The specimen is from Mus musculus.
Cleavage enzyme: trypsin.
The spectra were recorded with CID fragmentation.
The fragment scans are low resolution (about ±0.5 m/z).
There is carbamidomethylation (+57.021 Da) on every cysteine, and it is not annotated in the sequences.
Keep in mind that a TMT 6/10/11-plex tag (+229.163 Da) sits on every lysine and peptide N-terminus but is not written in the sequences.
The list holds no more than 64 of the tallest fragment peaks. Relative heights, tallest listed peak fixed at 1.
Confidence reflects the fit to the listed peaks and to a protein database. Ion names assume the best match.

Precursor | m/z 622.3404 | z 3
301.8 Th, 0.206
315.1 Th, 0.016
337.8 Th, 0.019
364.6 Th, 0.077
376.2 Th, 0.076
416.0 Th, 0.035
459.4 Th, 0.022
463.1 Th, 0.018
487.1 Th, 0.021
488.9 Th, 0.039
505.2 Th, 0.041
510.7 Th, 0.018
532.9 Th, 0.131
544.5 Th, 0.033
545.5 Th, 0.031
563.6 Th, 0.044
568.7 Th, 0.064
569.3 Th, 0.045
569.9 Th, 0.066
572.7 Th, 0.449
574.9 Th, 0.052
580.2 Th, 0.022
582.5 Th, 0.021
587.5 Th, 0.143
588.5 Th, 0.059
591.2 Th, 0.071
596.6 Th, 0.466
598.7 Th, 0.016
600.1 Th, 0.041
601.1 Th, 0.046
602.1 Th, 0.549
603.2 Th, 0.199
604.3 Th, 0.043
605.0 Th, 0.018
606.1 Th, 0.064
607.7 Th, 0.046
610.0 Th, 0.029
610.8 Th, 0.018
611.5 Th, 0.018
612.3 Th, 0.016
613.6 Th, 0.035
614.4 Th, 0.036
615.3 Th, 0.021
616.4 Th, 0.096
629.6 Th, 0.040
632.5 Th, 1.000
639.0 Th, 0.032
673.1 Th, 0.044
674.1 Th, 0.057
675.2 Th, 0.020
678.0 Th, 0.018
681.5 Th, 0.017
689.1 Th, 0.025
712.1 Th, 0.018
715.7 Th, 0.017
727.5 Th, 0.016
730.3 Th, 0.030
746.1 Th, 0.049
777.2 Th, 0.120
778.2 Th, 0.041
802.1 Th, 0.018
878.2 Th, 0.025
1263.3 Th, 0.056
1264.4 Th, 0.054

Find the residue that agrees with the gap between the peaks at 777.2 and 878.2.
A gap of 101.0 fits threonine (T), residue mass 101.0.

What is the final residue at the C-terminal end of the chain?
Lysine (K)

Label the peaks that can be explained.
y1+ +K 376.2
y2+ +E 505.2
y3+ +P 602.1
y3++ 301.8
y4+ +A 673.1
y8++ 544.5
b5+ 777.2
b6+ +T 878.2
b8++ +GE 532.9
b9++ +Q 596.6
b10+ +A 1263.3
b10++ 632.5
y2-H2O+ 487.1
b9-H2O++ 587.5
precursor-H2O+++ 616.4
y3+ 13C 603.2
b5+ 13C 778.2
b10+ 13C 1264.4

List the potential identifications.
GYDLVTGEQAPEK 99%

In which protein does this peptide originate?
Astrotactin-2 (Astn2, Q80Z10), residues 582 to 594 (shared; other genes: 1).